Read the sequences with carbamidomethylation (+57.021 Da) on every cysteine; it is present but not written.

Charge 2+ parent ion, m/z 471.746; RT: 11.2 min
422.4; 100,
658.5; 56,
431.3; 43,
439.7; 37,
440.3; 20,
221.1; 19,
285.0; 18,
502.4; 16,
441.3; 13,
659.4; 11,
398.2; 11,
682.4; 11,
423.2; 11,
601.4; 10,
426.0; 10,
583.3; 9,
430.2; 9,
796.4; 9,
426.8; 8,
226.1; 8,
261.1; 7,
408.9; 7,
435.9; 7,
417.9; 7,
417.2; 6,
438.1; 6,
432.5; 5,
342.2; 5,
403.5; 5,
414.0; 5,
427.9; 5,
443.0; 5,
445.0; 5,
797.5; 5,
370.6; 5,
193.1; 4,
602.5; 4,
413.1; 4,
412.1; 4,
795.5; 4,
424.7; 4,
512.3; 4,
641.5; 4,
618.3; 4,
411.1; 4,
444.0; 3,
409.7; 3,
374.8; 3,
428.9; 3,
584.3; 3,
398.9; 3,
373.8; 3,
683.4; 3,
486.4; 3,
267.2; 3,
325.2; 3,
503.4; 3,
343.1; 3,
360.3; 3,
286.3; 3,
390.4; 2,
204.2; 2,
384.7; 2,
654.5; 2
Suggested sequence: M[+15.9949]HGVAAVNK
Conf.: 99%
Calculated monoisotopic mass: 941.4753 Da
Cleavages seen: 8 of 8
Organism: Mesomycoplasma hyopneumoniae
Neutral mass: 941.477 Da
Residues whose order the peaks leave open: none
Fragment annotation:
y2	261.1
b2-H2O	267.2
b2	285.0
b3	342.2
y3	360.3
y8++	398.2
y4	431.3
y4 M+1	432.5
b4	441.3
y5	502.4
y5 M+1	503.4
b5	512.3
b6	583.3
y6	601.4
y6 M+1	602.5
y7	658.5
y7 M+1	659.4
b7	682.4
b7 M+1	683.4
y8	795.5
b8	796.4
b8 M+1	797.5

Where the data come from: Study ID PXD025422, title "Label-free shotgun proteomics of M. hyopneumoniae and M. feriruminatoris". Organisms in this study: Mesomycoplasma hyopneumoniae 232 and Mycoplasma feriruminatoris. Experimental condition: strain: 232; material: cells; medium: Hayflick medium without glucose with 0.5% sodium pyruvate; time: 48 h growth. Peptides were produced with trypsin as the protease. Note that the data were acquired on LTQ Orbitrap Velos with CID fragmentation. Fragments were measured at unit resolution, so match them within 0.5 m/z.